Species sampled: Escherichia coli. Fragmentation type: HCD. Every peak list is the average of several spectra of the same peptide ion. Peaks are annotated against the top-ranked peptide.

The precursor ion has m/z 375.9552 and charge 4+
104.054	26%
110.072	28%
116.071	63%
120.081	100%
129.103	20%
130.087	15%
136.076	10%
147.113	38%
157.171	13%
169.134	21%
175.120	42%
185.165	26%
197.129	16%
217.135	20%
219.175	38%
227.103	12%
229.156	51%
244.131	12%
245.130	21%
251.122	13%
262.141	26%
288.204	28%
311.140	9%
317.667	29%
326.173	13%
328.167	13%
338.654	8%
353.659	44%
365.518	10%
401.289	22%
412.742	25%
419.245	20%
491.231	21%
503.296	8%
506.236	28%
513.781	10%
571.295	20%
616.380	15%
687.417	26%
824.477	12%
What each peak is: 175.120 y1 | 503.296 y4 | 616.380 y5 | 687.417 y6 | 824.477 y7 | 412.742 y7^2+ | 513.781 y9^2+ | 571.295 y10^2+ | 185.165 a2 | 104.054 immonium M | 110.072 immonium H | 120.081 immonium F
Possible identities:
#1 VIFDAMHALEAKR (prob. 0.99)
Molecular formula: C67H109N19O18S
Calculated mass: 1499.7919 Da
Explained intensity: 35%
Cleavages seen: 7 of 12
Taxon: Escherichia coli
Residues whose order the peaks leave open: V1-F3, A5-M6, E10-K12